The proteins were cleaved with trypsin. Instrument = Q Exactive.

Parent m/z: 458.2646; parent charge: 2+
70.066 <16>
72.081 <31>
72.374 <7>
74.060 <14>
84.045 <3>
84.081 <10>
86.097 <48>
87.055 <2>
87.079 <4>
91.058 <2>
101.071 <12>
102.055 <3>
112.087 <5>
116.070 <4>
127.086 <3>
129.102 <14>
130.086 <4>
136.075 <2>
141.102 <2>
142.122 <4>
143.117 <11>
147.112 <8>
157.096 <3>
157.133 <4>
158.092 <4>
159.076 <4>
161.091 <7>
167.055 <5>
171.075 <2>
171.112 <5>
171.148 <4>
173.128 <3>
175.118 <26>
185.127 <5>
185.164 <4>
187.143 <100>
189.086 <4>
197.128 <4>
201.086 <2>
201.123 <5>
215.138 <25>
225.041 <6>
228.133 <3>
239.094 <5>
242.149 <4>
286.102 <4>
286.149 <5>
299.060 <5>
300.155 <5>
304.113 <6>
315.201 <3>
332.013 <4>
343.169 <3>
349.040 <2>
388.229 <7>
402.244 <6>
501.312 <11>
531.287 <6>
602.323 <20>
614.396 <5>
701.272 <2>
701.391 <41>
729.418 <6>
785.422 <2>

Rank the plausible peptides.
TIVAEVQR [99%]

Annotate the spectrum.
ion	m/z
y1	175.118
y3	402.244
y4	531.287
y5	602.323
y6	701.391
b2	215.138
y1-NH3	158.092
y2-NH3	286.149
b2-H2O	197.128
a1	74.060
a2	187.143
int. VA-CO	143.117
int. VA	171.112
int. AE	201.086
int. VQ	228.133
int. VAE	300.155
Imm-V	72.081
Imm-E-H2O	84.045
Imm-L/I	86.097
Imm-Q	101.071
Imm-E	102.055
Imm-R-NH3	112.087
Looks chimeric with: TSDIIAAAR [z=2] - b2 189.086, b3 304.113, y4 388.229, y5 501.312, y6 614.396, y7 729.418